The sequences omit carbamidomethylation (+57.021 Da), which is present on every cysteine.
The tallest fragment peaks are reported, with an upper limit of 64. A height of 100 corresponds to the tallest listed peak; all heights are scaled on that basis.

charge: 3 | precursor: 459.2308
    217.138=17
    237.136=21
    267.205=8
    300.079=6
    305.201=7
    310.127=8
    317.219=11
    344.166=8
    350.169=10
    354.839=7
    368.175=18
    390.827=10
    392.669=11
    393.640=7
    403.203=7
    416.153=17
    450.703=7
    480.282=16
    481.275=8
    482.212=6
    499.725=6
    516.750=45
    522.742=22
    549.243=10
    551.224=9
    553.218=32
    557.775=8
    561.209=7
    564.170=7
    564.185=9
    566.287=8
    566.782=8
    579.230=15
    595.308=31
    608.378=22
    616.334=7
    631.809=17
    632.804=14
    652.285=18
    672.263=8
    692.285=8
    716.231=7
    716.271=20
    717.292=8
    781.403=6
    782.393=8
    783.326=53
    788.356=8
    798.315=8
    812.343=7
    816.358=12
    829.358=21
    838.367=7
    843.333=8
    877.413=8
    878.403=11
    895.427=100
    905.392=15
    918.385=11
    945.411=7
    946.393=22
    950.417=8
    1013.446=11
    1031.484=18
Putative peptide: LMVHNWDYLGK
Estimated probability: 99%
Next best: none close
PTMs: none
Calculated monoisotopic mass: 1374.6754 Da
Matched intensity: 36%
Neutral mass: 1374.671 Da
Residues whose order the peaks leave open: W6-D7, L9-K11
Peak identities: 317.219: y3+, 480.282: y4+, 781.403: y6+, 895.427: y7+, 516.750: y8++, 566.287: y9++, 631.809: y10++, 595.308: b5+, 877.413: y7-H2O+, 557.775: y9-NH3++, 878.403: b7-H2O+, 217.138: a2+, 368.175: MVH internal, 553.218: HNWD internal

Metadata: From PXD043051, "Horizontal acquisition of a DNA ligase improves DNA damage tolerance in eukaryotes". The analysed material came from Adineta vaga. Experimental condition: material: whole animal soluble protein extract. Protein cleavage by trypsin. The instrument was timsTOF Pro.